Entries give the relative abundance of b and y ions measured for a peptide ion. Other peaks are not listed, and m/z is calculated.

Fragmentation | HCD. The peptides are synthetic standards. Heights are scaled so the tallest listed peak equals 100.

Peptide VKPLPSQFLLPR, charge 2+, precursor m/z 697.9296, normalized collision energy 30
- 957.552|100 y8
- 1167.688|95 y10
- 479.279|65 y8(2+)
- 584.348|40 y10(2+)
- 648.395|20 y11(2+)
- 228.171|14 b2
- 860.499|7 y7
- 535.821|6 y9(2+)
- 272.172|6 y2
- 1070.636|6 y9
- 645.408|5 y5
- 385.256|4 y3
- 773.467|4 y6
- 175.119|2 y1
- 498.340|2 y4
- 325.223|1 b3
- 438.307|1 b4
- 1123.687|1 b10

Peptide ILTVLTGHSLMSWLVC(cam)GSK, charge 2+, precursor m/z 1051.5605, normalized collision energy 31
- 451.197|100 y4
- 1562.745|71 y14
- 550.265|60 y5
- 328.223|53 b3
- 291.166|52 y3
- 1267.617|51 y11
- 1461.698|46 y13
- 1404.676|44 y12
- 936.461|37 y8
- 227.175|36 b2
- 1180.585|34 y10
- 1675.829|34 y15
- 663.349|32 y6
- 427.292|32 b4
- 838.418|31 y15(2+)
- 781.876|30 y14(2+)
- 849.429|27 y7
- 938.476|24 y17(2+)
- 1166.660|24 b11
- 887.953|23 y16(2+)
- 1067.501|21 y9
- 922.536|18 b9
- 147.113|16 y1

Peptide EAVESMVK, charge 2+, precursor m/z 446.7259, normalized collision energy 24
- 593.296|100 y5
- 464.254|71 y4
- 692.365|39 y6
- 346.686|35 y6(2+)
- 147.113|21 y1
- 246.181|11 y2
- 201.087|11 b2
- 377.222|10 y3
- 763.402|5 y7
- 382.205|2 y7(2+)
- 300.155|2 b3
- 297.152|1 y5(2+)

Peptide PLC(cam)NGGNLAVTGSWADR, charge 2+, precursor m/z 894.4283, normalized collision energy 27
- 792.363|100 y7
- 962.469|62 y9
- 891.432|59 y8
- 1075.553|37 y10
- 1303.639|34 y13
- 1577.713|32 y15
- 1417.682|31 y14
- 691.316|31 y6
- 211.144|28 b2
- 175.119|28 y1
- 371.175|15 b3
- 1246.617|14 y12
- 789.360|11 y15(2+)
- 1189.596|9 y11

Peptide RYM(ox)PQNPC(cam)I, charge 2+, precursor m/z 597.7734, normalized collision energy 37
- 806.361|100 b6
- 467.207|84 b3
- 292.133|51 y2
- 389.185|48 y3
- 692.318|26 b5
- 346.663|9 b5(2+)
- 320.172|9 b2
- 452.211|7 b7(2+)
- 132.102|6 y1

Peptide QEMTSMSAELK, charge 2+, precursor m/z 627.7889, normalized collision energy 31
- 147.113|100 y1
- 260.197|96 y2
- 258.108|44 b2
- 765.381|40 y7
- 866.429|33 y8
- 997.469|26 y9
- 389.149|20 b3
- 547.309|18 y5
- 460.277|8 y4
- 1108.465|6 b10

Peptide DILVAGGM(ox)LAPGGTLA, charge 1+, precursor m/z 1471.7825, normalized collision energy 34
- 515.282|100 y6
- 773.386|33 b8
- 342.202|24 b3
- 626.351|23 b7
- 586.320|19 y7
- 441.271|17 b4
- 512.308|15 b5
- 886.470|14 b9
- 957.507|9 b10
- 229.118|9 b2
- 569.329|5 b6
- 203.139|2 y2

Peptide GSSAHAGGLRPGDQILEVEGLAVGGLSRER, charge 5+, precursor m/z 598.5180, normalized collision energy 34
- 646.311|100 b14(2+)
- 557.820|91 y11(2+)
- 622.341|88 y12(2+)
- 702.853|65 b15(2+)
- 736.397|61 y14(2+)
- 472.767|57 y9(2+)
- 671.875|54 y13(2+)
- 175.119|41 y1
- 582.281|39 b13(2+)
- 759.395|29 b16(2+)
- 437.249|27 y8(2+)
- 823.916|26 b17(2+)
- 792.939|23 y15(2+)
- 511.226|20 b6
- 387.714|19 y7(2+)
- 529.309|16 y10(2+)
- 440.189|12 b5
- 774.422|11 y7
- 431.209|8 b14(3+)
- 894.454|8 b10
- 145.061|6 b2
- 304.162|5 y2
- 447.731|4 b10(2+)

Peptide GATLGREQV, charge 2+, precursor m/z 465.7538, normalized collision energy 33
- 588.310|100 y5
- 701.394|37 y6
- 230.114|18 b3
- 802.442|16 y7
- 129.066|8 b2
- 685.363|6 b7
- 118.086|4 y1
- 813.421|4 b8
- 351.201|3 y6(2+)
- 531.289|3 y4
- 556.320|3 b6
- 246.145|1 y2
- 278.664|1 b6(2+)
- 375.187|1 y3
- 407.214|1 b8(2+)
- 401.725|1 y7(2+)
- 437.243|1 y8(2+)
- 400.219|1 b5

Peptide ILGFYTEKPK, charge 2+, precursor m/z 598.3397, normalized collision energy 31
- 969.504|100 y8
- 227.175|59 b2
- 541.798|44 y9(2+)
- 765.414|40 y6
- 147.113|34 y1
- 485.256|30 y8(2+)
- 244.166|27 y2
- 284.197|25 b3
- 1082.588|21 y9
- 602.351|20 y5
- 372.261|16 y3
- 912.483|14 y7
- 456.745|8 y7(2+)
- 824.419|7 b7
- 383.211|6 y6(2+)
- 501.303|5 y4